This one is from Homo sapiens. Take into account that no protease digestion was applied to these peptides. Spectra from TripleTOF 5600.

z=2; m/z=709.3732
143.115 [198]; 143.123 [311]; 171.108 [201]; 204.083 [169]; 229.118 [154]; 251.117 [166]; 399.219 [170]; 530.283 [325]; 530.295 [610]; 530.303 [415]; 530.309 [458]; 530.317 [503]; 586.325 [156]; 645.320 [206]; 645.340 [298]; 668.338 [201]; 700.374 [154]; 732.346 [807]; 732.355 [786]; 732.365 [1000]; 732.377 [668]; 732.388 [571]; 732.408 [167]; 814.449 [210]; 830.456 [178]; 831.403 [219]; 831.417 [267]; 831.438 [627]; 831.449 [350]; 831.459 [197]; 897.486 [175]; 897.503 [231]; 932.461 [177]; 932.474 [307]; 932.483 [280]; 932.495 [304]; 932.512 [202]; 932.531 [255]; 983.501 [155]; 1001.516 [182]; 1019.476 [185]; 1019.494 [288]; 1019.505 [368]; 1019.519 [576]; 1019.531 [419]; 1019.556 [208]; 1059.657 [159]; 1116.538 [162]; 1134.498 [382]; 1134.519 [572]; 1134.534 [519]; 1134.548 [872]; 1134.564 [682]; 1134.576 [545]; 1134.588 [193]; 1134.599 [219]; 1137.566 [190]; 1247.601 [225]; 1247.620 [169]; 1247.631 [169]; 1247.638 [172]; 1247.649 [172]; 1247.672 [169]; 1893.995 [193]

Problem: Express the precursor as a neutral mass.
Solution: 1416.732 Da, from (m/z − 1.00728) × 2.

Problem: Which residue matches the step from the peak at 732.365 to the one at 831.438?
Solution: Gap of 99.073 observed, consistent with residue mass 99.068 for valine (V).

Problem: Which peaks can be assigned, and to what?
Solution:
530.303 y4
645.340 y5
732.365 y6
831.438 y7
932.483 y8
1019.505 y9
1134.534 y10
1247.620 y11
171.108 b2
399.219 b4
229.118 y2-NH3
1001.516 y9-H2O
1116.538 y10-H2O
668.338 b7-H2O
143.115 a2
700.374 prec-H2O(2+)

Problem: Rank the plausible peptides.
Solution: GIIDSTVSDQRQV
Certainty: confident, 99%

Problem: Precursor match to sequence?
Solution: Calculation gives m/z 709.3677, hence an error of +7.7 ppm.